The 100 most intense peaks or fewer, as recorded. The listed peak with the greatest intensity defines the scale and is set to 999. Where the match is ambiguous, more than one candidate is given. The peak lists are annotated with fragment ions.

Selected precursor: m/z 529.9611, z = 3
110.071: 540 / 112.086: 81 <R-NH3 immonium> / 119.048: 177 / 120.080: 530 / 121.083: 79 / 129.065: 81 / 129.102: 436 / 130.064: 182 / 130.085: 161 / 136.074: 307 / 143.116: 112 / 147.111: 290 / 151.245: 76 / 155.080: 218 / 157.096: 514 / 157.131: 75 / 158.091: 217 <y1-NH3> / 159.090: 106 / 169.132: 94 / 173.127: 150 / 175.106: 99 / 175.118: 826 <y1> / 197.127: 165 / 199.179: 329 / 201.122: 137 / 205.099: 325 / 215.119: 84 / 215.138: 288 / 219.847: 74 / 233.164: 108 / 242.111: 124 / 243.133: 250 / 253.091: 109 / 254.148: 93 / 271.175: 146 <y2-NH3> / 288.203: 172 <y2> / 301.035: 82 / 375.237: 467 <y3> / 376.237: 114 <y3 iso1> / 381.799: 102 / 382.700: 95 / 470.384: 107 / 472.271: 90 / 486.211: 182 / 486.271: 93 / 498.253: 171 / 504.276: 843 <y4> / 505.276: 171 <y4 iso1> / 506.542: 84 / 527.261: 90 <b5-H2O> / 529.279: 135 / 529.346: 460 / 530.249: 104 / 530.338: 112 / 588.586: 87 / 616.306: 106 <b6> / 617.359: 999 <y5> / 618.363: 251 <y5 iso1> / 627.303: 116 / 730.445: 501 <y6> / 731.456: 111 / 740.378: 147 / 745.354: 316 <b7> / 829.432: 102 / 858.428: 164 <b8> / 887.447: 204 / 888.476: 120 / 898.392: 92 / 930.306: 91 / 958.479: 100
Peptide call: MKLN[Deamidated]GAEILLESLR (0.90)
Formula: C69H122N18O22S | Monoisotopic mass: 1586.8702 Da | Mass error: -5.5 ppm | Intensity explained: 37% | Cleavages seen: 8 of 13 | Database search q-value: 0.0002 | Species: Nitrospira moscoviensis | Precursor neutral mass: 1586.861 Da | Residues the ladder does not order: M1-A6

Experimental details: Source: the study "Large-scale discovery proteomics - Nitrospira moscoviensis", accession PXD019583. Sample source (organism): Nitrospira moscoviensis. Protease: trypsin. Note that the instrument was Q Exactive.